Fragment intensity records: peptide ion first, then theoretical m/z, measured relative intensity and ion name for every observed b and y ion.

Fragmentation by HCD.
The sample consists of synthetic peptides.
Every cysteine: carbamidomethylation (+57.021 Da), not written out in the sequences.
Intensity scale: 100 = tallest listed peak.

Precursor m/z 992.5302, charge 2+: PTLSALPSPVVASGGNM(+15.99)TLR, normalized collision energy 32
1) 175.119 | 4 "y1"
2) 199.108 | 15 "b2"
3) 288.203 | 1 "y2"
4) 312.192 | 12 "b3"
5) 389.251 | 1 "y3"
6) 399.224 | 12 "b4"
7) 470.261 | 36 "b5"
8) 583.345 | 20 "b6"
9) 609.319 | 5 "y12^2+"
10) 680.398 | 2 "b7"
11) 701.361 | 5 "y14^2+"
12) 707.350 | 1 "y6"
13) 757.903 | 3 "y15^2+"
14) 764.372 | 3 "y7"
15) 767.430 | 2 "b8"
16) 851.404 | 6 "y8"
17) 922.441 | 11 "y9"
18) 1021.510 | 7 "y10"
19) 1062.619 | 1 "b11"
20) 1120.578 | 2 "y11"
21) 1217.631 | 15 "y12"
22) 1304.663 | 6 "y13"
23) 1401.715 | 100 "y14"
24) 1514.800 | 8 "y15"
25) 1585.837 | 2 "y16"
26) 1672.869 | 2 "y17"
27) 1785.953 | 1 "y18"

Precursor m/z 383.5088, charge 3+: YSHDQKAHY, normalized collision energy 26
1) 182.081 | 19 "y1"
2) 319.140 | 10 "y2"
3) 323.669 | 16 "y5^2+"
4) 449.712 | 39 "y7^2+"
5) 484.223 | 29 "b8^2+"
6) 493.228 | 100 "y8^2+"
7) 503.188 | 26 "b4"

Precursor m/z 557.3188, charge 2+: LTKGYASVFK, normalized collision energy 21
1) 147.113 | 9 "y1"
2) 215.139 | 16 "b2"
3) 294.181 | 10 "y2"
4) 343.234 | 9 "b3"
5) 400.255 | 4 "b4"
6) 450.253 | 100 "y8^2+"
7) 480.282 | 3 "y4"
8) 500.777 | 42 "y9^2+"
9) 551.319 | 8 "y5"
10) 563.319 | 4 "b5"
11) 634.356 | 2 "b6"
12) 714.382 | 8 "y6"
13) 721.388 | 1 "b7"
14) 771.404 | 57 "y7"
15) 820.456 | 6 "b8"
16) 899.499 | 24 "y8"
17) 967.525 | 6 "b9"
18) 1000.546 | 2 "y9"

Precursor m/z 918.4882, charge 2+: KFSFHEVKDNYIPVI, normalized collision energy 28
1) 231.170 | 8 "y2"
2) 328.223 | 100 "y3"
3) 441.307 | 5 "y4"
4) 510.271 | 4 "b4"
5) 647.330 | 8 "b5"
6) 698.338 | 21 "b11^2+"
7) 754.880 | 48 "b12^2+"
8) 776.373 | 13 "b6"
9) 803.407 | 13 "b13^2+"
10) 852.941 | 17 "b14^2+"
11) 854.441 | 6 "y14^2+"
12) 875.441 | 17 "b7"
13) 1003.536 | 4 "b8"
14) 1395.669 | 10 "b11"
15) 1508.753 | 32 "b12"

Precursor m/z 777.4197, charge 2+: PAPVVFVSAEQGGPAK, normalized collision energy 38
1) 147.113 | 45 "y1"
2) 169.097 | 100 "b2"
3) 218.150 | 10 "y2"
4) 266.150 | 24 "b3"
5) 315.203 | 25 "y3"
6) 365.218 | 29 "b4"
7) 372.224 | 24 "y4"
8) 429.246 | 51 "y5"
9) 464.287 | 6 "b5"
10) 557.304 | 25 "y6"
11) 611.355 | 9 "b6"
12) 686.347 | 18 "y7"
13) 757.384 | 26 "y8"
14) 844.416 | 68 "y9"
15) 943.484 | 42 "y10"
16) 1090.553 | 51 "y11"
17) 1189.621 | 37 "y12"
18) 1288.690 | 7 "y13"

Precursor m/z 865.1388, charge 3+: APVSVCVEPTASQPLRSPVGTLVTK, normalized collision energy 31
1) 147.113 | 20 "y1"
2) 169.097 | 100 "b2"
3) 248.160 | 66 "y2"
4) 268.166 | 47 "b3"
5) 347.229 | 24 "y3"
6) 355.198 | 51 "b4"
7) 454.266 | 16 "b5"
8) 460.313 | 9 "y4"
9) 561.361 | 4 "y5"
10) 614.297 | 11 "b6"
11) 618.382 | 13 "y6"
12) 634.390 | 5 "y12^2+"
13) 698.420 | 2 "y13^2+"
14) 713.365 | 7 "b7"
15) 717.451 | 1 "y7"
16) 741.936 | 5 "y14^2+"
17) 777.454 | 3 "y15^2+"
18) 827.978 | 4 "y16^2+"
19) 842.408 | 9 "b8"
20) 876.504 | 92 "y17^2+"
21) 890.457 | 1 "b17^2+"
22) 901.535 | 5 "y9"
23) 941.026 | 47 "y18^2+"
24) 988.517 | 3 "b19^2+"
25) 990.560 | 30 "y19^2+"
26) 1017.028 | 1 "b20^2+"
27) 1057.636 | 3 "y10"
28) 1067.552 | 3 "b21^2+"
29) 1070.575 | 68 "y20^2+"
30) 1120.109 | 20 "y21^2+"
31) 1124.094 | 1 "b22^2+"
32) 1163.625 | 43 "y22^2+"
33) 1170.720 | 2 "y11"
34) 1213.160 | 11 "y23^2+"
35) 1261.686 | 1 "y24^2+"
36) 1267.773 | 16 "y12"
37) 1326.636 | 3 "b13"
38) 1395.832 | 3 "y13"
39) 1482.864 | 7 "y14"
40) 1553.901 | 3 "y15"
41) 1654.949 | 3 "y16"
42) 1752.001 | 15 "y17"
43) 1980.112 | 1 "y19"

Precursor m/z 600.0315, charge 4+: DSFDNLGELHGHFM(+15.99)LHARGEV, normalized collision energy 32
1) 118.086 | 76 "y1"
2) 203.066 | 69 "b2"
3) 334.677 | 14 "y6^2+"
4) 350.135 | 9 "b3"
5) 391.219 | 7 "y7^2+"
6) 460.251 | 8 "y4"
7) 465.162 | 6 "b4"
8) 469.563 | 20 "y12^3+"
9) 507.258 | 16 "y13^3+"
10) 531.289 | 32 "y5"
11) 538.271 | 21 "y9^2+"
12) 550.272 | 11 "y14^3+"
13) 569.279 | 100 "y15^3+"
14) 606.801 | 12 "y10^2+"
15) 606.974 | 43 "y16^3+"
16) 635.311 | 61 "y11^2+"
17) 644.988 | 46 "y17^3+"
18) 668.347 | 36 "y6"
19) 683.330 | 56 "y18^3+"
20) 703.841 | 49 "y12^2+"
21) 732.353 | 25 "y19^3+"
22) 760.383 | 31 "y13^2+"
23) 781.432 | 19 "y7"
24) 824.904 | 16 "y14^2+"
25) 853.415 | 98 "y15^2+"
26) 909.957 | 15 "y16^2+"
27) 966.979 | 8 "y17^2+"
28) 1024.492 | 17 "y18^2+"

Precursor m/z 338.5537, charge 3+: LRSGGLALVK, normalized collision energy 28
1) 147.113 | 36 "y1"
2) 180.136 | 2 "y3^2+"
3) 207.627 | 1 "b4^2+"
4) 215.655 | 3 "y4^2+"
5) 236.137 | 1 "b5^2+"
6) 246.181 | 39 "y2"
7) 270.192 | 3 "b2"
8) 272.197 | 1 "y5^2+"
9) 292.679 | 1 "b6^2+"
10) 359.265 | 24 "y3"
11) 414.246 | 17 "b4"
12) 430.302 | 47 "y4"
13) 450.785 | 2 "y9^2+"
14) 471.267 | 100 "b5"
15) 543.386 | 1 "y5"
16) 584.352 | 40 "b6"
17) 600.408 | 1 "y6"
18) 655.389 | 12 "b7"
19) 768.473 | 1 "b8"

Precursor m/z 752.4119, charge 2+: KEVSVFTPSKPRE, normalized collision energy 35
1) 148.060 | 2 "y1"
2) 258.145 | 23 "b2"
3) 304.162 | 2 "y2"
4) 357.213 | 36 "b3"
5) 401.214 | 26 "y3"
6) 407.725 | 2 "y7^2+"
7) 444.245 | 14 "b4"
8) 481.259 | 2 "y8^2+"
9) 529.309 | 7 "y4"
10) 530.793 | 2 "y9^2+"
11) 543.314 | 17 "b5"
12) 574.309 | 4 "y10^2+"
13) 616.341 | 5 "y5"
14) 623.843 | 8 "y11^2+"
15) 688.364 | 4 "y12^2+"
16) 690.382 | 6 "b6"
17) 713.394 | 98 "y6"
18) 791.430 | 6 "b7"
19) 814.442 | 52 "y7"
20) 961.510 | 100 "y8"
21) 1060.579 | 26 "y9"
22) 1103.609 | 3 "b10"
23) 1147.611 | 65 "y10"
24) 1246.679 | 43 "y11"
25) 1375.722 | 12 "y12"

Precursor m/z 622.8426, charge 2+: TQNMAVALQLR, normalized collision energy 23
1) 175.119 | 6 "y1"
2) 230.114 | 93 "b2"
3) 288.203 | 10 "y2"
4) 344.156 | 33 "b3"
5) 416.262 | 21 "y3"
6) 475.197 | 25 "b4"
7) 508.289 | 3 "y9^2+"
8) 529.346 | 23 "y4"
9) 546.234 | 19 "b5"
10) 572.319 | 5 "y10^2+"
11) 600.383 | 73 "y5"
12) 645.302 | 18 "b6"
13) 699.451 | 59 "y6"
14) 716.340 | 6 "b7"
15) 770.488 | 76 "y7"
16) 829.424 | 5 "b8"
17) 901.529 | 27 "y8"
18) 957.482 | 3 "b9"
19) 1015.572 | 100 "y9"
20) 1070.566 | 2 "b10"

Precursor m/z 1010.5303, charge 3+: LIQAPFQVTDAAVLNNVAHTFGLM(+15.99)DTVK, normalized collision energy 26
1) 147.113 | 1 "y1"
2) 227.175 | 12 "b2"
3) 347.229 | 5 "y3"
4) 355.234 | 45 "b3"
5) 426.271 | 22 "b4"
6) 462.256 | 2 "y4"
7) 609.291 | 2 "y5"
8) 779.397 | 2 "y7"
9) 781.885 | 2 "y14^2+"
10) 838.427 | 3 "y15^2+"
11) 887.961 | 3 "y16^2+"
12) 923.480 | 5 "y17^2+"
13) 926.465 | 4 "y8"
14) 958.999 | 7 "y18^2+"
15) 1016.512 | 6 "y19^2+"
16) 1027.513 | 5 "y9"
17) 1067.036 | 28 "y20^2+"
18) 1116.570 | 15 "y21^2+"
19) 1164.572 | 5 "y10"
20) 1180.599 | 9 "y22^2+"
21) 1235.609 | 7 "y11"
22) 1254.134 | 7 "y23^2+"
23) 1302.660 | 100 "y24^2+"
24) 1338.178 | 31 "y25^2+"
25) 1402.208 | 6 "y26^2+"
26) 1448.720 | 3 "y13"
27) 1562.763 | 3 "y14"
28) 1675.847 | 5 "y15"